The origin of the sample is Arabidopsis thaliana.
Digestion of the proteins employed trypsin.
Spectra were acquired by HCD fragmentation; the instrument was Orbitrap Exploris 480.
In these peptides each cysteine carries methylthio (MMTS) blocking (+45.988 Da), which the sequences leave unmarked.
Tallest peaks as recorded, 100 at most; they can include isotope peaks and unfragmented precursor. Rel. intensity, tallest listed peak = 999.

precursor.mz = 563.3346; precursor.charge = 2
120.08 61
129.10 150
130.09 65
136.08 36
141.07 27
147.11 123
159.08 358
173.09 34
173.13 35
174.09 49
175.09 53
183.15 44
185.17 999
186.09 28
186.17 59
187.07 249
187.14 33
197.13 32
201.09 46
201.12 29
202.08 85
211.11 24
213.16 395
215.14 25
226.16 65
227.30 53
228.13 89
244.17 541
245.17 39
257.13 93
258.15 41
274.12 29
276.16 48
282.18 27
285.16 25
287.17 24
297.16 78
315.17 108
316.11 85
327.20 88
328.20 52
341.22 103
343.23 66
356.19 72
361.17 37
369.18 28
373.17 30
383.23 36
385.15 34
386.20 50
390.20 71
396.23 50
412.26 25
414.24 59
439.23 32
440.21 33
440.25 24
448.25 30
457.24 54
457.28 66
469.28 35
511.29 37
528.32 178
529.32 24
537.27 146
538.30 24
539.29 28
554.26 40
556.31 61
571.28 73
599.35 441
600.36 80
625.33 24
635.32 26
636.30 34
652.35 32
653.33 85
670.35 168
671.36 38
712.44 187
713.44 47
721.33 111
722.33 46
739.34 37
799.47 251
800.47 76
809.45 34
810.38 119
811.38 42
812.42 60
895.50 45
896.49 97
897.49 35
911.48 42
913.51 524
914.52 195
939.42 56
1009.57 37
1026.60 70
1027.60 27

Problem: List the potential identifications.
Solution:
  VLNSLAANVPK	firm, 99%

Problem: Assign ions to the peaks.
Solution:
147.11: y1
244.17: y2
343.23: y3
457.28: y4
528.32: y5
599.35: y6
712.44: y7
799.47: y8
913.51: y9
1026.60: y10
213.16: b2
327.20: b3
414.24: b4
129.10: y1-H2O
130.09: y1-NH3
226.16: y2-H2O
440.25: y4-NH3
511.29: y5-NH3
895.50: y9-H2O
896.49: y9-NH3
448.25: y9-H2O++
1009.57: y10-NH3
396.23: b4-H2O
185.17: a2
173.13: internal-SL-CO
174.09: internal-NS-CO
186.09: internal-AN
197.13: internal-VP
201.12: internal-SL
202.08: internal-NS
228.13: internal-LN
257.13: internal-AAN
285.16: internal-ANV
297.16: internal-LNS-H2O
315.17: internal-LNS
356.19: internal-AANV
386.20: internal-NSLA
186.17: a2 isotope
245.17: y2 isotope
529.32: y5 isotope
600.36: y6 isotope
713.44: y7 isotope
800.47: y8 isotope
897.49: y9-NH3 isotope
914.52: y9 isotope
1027.60: y10 isotope